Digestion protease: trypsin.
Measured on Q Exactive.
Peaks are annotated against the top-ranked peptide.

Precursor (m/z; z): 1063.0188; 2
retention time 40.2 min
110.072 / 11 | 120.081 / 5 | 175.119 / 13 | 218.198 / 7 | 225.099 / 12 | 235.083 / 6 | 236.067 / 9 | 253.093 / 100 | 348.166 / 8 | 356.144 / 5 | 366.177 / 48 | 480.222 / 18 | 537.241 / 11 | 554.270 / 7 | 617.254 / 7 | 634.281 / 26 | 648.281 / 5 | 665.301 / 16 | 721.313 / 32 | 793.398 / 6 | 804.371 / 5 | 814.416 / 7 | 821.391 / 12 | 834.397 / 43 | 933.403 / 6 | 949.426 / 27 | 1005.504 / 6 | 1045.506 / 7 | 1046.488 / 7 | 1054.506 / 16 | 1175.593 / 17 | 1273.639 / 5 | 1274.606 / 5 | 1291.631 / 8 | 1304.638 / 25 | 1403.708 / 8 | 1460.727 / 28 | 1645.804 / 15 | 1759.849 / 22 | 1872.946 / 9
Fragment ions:
* 175.12 = y1
* 634.28 = y5
* 721.31 = y6
* 834.40 = y7
* 949.43 = y8
* 1175.59 = y10
* 1304.64 = y11
* 1403.71 = y12
* 1460.73 = y13
* 1645.80 = y15
* 1759.85 = y16
* 1872.95 = y17
* 1005.50 = y18 2+
* 253.09 = b2
* 366.18 = b3
* 480.22 = b4
* 537.24 = b5
* 665.30 = b6
* 821.39 = b8
* 1291.63 = b12
* 617.25 = y5-NH3
* 235.08 = b2-H2O
* 348.17 = b3-H2O
* 648.28 = b6-NH3
* 804.37 = b8-NH3
* 933.40 = b9-NH3
* 1045.51 = b10-H2O
* 1046.49 = b10-NH3
* 1274.61 = b12-NH3
* 225.10 = a2
* 793.40 = a8
* 1054.51 = parent-NH3 2+
* 110.07 = Imm-H
Rank 1: DHLNGQGVEIIDISPMGC(+71.04)R [almost certain]
Theoretical neutral mass: 2124.0092 Da | Error: +6.5 ppm | Bond coverage: 14 of 18 | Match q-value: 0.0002 | Order not shown by the fragments: P15-C18